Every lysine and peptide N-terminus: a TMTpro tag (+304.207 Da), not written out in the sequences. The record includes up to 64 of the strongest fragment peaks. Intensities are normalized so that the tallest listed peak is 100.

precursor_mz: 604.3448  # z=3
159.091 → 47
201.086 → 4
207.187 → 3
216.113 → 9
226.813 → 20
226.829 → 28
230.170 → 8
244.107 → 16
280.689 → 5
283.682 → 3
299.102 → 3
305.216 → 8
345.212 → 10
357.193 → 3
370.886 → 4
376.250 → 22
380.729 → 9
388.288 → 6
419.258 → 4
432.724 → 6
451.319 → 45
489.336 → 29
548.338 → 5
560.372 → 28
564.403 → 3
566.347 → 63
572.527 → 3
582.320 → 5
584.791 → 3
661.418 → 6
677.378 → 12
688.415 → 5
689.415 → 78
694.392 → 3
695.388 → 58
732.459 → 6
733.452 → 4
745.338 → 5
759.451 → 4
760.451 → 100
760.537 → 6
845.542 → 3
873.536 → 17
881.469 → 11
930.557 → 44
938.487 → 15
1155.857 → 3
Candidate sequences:
  AIAEALGWEDK (almost certain)
Chemical formula: C70[13C]14H133N15[15N]4O24; Calculated mass: 1810.0122 Da; Error: +0.2 ppm; Share of listed intensity explained: 81%; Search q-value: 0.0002; Neutral mass: 1810.013 Da; Order not fixed by the main ion series: none
Fragment assignments:
451.32 y1
566.35 y2
695.39 y3
881.47 y4
938.49 y5
376.25 b1
489.34 b2
560.37 b3
689.42 b4
760.45 b5
873.54 b6
930.56 b7
548.34 y2-H2O
677.38 y3-H2O
432.72 y4-NH3(2+)
661.42 a4
732.46 a5
845.54 a6
201.09 internal-AE
216.11 internal-GW-CO
244.11 internal-GW
357.19 internal-LGW
159.09 W immonium
305.22 cleaved tag

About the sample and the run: Peptides were produced with trypsin as the protease. The instrument used was Orbitrap Fusion Lumos.